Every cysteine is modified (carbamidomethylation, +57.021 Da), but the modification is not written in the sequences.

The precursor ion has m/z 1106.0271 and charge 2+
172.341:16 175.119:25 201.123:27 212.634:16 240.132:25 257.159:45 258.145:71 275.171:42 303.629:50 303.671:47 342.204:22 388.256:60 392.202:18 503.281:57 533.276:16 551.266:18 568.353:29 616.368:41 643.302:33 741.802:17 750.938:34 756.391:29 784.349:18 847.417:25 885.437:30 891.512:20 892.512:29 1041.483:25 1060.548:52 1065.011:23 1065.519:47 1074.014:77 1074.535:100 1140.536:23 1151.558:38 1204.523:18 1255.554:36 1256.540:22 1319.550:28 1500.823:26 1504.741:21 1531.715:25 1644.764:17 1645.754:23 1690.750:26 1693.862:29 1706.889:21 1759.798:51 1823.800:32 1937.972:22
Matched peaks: {"275.171": "y2 +QK", "388.256": "y3 +L", "503.281": "y4 +D", "616.368": "y5 +L", "892.512": "y7 +YI", "643.302": "b5", "756.391": "b6 +L", "885.437": "b7 +E", "1204.523": "b10 +M(ox)GD", "1319.550": "b11 +D", "741.802": "b12++ +Y", "1823.800": "b15 +ILD", "257.159": "y2-H2O", "258.145": "y2-NH3", "1690.750": "b14-H2O", "1759.798": "b15-CH4SO", "342.204": "int ILD"}
Peptide: ERDLELEM(ox)GDDYILDLQK, 99%
Elemental formula: C94H151N23O36S; Calculated mass: 2210.0413 Da; Matched intensity: 38%; Bond coverage: 10 of 17; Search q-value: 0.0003; From protein: GTP-binding protein 4 (GTPBP4, Q9BZE4); Taxon: Homo sapiens; Neutral mass: 2210.040 Da

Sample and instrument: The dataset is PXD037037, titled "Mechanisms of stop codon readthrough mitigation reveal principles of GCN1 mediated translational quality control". Species listed for the study: Caenorhabditis elegans and Homo sapiens. Digest: trypsin. How were the spectra acquired? On Q Exactive HF, using HCD.